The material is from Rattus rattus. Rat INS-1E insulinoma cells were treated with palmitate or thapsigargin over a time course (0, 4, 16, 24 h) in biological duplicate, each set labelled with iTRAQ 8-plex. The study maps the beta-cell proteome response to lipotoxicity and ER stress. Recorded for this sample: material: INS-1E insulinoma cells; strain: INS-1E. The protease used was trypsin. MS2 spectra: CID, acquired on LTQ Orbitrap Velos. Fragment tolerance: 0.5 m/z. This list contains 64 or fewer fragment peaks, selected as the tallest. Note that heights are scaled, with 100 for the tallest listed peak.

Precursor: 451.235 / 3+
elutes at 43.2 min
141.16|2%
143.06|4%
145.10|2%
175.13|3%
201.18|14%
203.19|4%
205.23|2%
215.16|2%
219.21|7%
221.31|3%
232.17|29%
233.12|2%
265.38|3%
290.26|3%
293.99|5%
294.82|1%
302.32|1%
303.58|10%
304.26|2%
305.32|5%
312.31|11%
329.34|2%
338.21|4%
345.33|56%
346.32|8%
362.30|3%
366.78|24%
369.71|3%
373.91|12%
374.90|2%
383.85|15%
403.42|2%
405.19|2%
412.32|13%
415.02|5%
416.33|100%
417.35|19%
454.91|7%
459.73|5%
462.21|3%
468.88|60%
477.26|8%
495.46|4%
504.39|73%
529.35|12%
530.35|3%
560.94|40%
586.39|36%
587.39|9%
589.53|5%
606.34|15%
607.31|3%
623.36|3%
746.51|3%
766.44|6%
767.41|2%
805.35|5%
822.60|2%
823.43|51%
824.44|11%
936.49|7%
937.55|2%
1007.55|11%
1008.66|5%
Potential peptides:
- (+304.21)-GDEC(+57.02)GLALGR: 0.99
PTMs: an iTRAQ 8-plex tag on the N-terminus and carbamidomethylation on C4; Formula: C48[13C]7H94N17[15N]O19S; Matched intensity: 80%; Bonds covered: 9 of 9; From protein: Delta-1-pyrroline-5-carboxylate synthase (Aldh18a1, A0A8I6AAN3)
Assignments:
141.16|2% <unknown>
143.06|4% <unknown>
145.10|2% <unknown>
175.13|3% <y1>
201.18|14% <unknown>
203.19|4% <unknown>
205.23|2% <unknown>
215.16|2% <unknown>
219.21|7% <unknown>
221.31|3% <unknown>
232.17|29% <y2>
233.12|2% <unknown>
265.38|3% <y5++>
290.26|3% <unknown>
293.99|5% <unknown>
294.82|1% <unknown>
302.32|1% <unknown>
303.58|10% <unknown>
304.26|2% <unknown>
305.32|5% <unknown>
312.31|11% <unknown>
329.34|2% <unknown>
338.21|4% <unknown>
345.33|56% <y3>
346.32|8% <unknown>
362.30|3% <b1>
366.78|24% <unknown>
369.71|3% <unknown>
373.91|12% <y7++>
374.90|2% <unknown>
383.85|15% <b4++>
403.42|2% <unknown>
405.19|2% <unknown>
412.32|13% <b5++>
415.02|5% <unknown>
416.33|100% <y4>
417.35|19% <y4 M+1>
454.91|7% <unknown>
459.73|5% <b6-H2O++>
462.21|3% <unknown>
468.88|60% <b6++>
477.26|8% <b2>
495.46|4% <unknown>
504.39|73% <b7++>
529.35|12% <y5>
530.35|3% <y5 M+1>
560.94|40% <b8++>
586.39|36% <y6>
587.39|9% <y6 M+1>
589.53|5% <b9++>
606.34|15% <b3>
607.31|3% <b3 M+1>
623.36|3% <unknown>
746.51|3% <y7>
766.44|6% <b4>
767.41|2% <b4 M+1>
805.35|5% <b5-H2O>
822.60|2% <unknown>
823.43|51% <b5>
824.44|11% <b5 M+1>
936.49|7% <b6>
937.55|2% <b6 M+1>
1007.55|11% <b7>
1008.66|5% <b7 M+1>